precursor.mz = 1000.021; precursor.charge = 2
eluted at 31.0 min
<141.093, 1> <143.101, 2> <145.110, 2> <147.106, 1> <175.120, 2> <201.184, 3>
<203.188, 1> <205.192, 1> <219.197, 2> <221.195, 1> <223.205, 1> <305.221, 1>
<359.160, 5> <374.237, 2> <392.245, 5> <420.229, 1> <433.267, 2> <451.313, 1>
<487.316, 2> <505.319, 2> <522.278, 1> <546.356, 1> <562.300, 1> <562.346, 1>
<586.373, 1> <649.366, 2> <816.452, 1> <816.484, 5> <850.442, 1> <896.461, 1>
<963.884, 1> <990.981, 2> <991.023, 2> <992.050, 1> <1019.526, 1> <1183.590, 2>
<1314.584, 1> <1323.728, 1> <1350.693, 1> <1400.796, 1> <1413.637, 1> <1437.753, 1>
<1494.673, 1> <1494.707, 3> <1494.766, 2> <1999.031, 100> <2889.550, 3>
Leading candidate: (+304.21)-SLGSSNMSDMVVAQLR
Reliability: 0.90
Modified residues: an iTRAQ 8-plex tag on the N-terminus
Molecular formula: C75[13C]7H143N24[15N]O28S2
Protein match: C3H1-type domain-containing protein (Ahy_B05g074647, A0A444YZG7)
Residues: 242-257
Precursor neutral mass: 1998.027 Da
Order not shown by the fragments: S4-N6, M7-D9, V12-L15
Assigned peaks:
175.12,y1
392.25,b1
487.32,b2-18
562.35,b3
586.37,y5
816.48,y7
850.44,b6
991.02,precursor-18^2
1314.58,b10
1494.71,y14
1999.03,precursor

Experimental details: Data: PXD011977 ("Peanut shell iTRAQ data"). Taxon: Arachis hypogaea. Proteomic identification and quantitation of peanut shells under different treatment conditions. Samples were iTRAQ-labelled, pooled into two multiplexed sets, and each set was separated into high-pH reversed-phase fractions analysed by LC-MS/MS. Sample conditions: run type: fraction series; material: shell; extract: high-pH reversed-phase peptide fraction; itraq channels: mixed treatment conditions. Proteolysis was carried out with trypsin. Instrument = TripleTOF 5600.